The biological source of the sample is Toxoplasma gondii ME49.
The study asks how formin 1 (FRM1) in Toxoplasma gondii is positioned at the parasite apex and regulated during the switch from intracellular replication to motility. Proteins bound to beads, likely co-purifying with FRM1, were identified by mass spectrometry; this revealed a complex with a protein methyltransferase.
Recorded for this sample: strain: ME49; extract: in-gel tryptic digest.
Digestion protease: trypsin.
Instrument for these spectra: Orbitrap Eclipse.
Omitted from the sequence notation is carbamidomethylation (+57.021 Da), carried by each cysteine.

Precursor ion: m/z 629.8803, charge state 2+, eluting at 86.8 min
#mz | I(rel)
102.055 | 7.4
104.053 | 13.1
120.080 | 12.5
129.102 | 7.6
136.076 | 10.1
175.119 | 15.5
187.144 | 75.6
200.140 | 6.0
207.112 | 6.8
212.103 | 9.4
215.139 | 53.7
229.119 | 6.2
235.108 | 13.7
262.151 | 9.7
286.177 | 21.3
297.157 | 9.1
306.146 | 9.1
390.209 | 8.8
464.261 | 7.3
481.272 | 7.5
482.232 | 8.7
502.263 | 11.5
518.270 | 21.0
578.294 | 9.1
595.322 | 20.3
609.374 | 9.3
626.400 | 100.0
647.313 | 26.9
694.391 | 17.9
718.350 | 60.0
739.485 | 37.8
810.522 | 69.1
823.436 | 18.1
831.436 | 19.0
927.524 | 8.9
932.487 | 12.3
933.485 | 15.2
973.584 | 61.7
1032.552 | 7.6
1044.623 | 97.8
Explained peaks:
y1 +R	175.119
y5	626.400
y6 +L	739.485
y7 +A	810.522
y8 +Y	973.584
y9 +A	1044.623
b2 +TL	215.139
b3 +A	286.177
y5-17	609.374
b5-18	502.263
a2	187.144
int(AY-28)	207.112
int(AY)	235.108
int(AYA)	306.146
Imm-Y	136.076
Peptide: TLAYALPLLQR
Estimated probability: 99%
Alternatives: none in contention
Modified residues: none | Molecular formula: C59H99N15O15 | Calculated monoisotopic mass: 1257.7445 Da | Error: +1.2 ppm | Explained intensity: 63% | Cleavages seen: 6 of 10 | Residues whose order the peaks leave open: T1-L2, P7-Q10
Likely interfering peptide: NPAQALVEMTLAEQQSR [z=3] - b2 212.103, y2 262.151, y3 390.209, y4 518.270, b6 595.322, y5 647.313, b7 694.391, y6 718.350, b8 823.436, y7 831.436, y8 932.487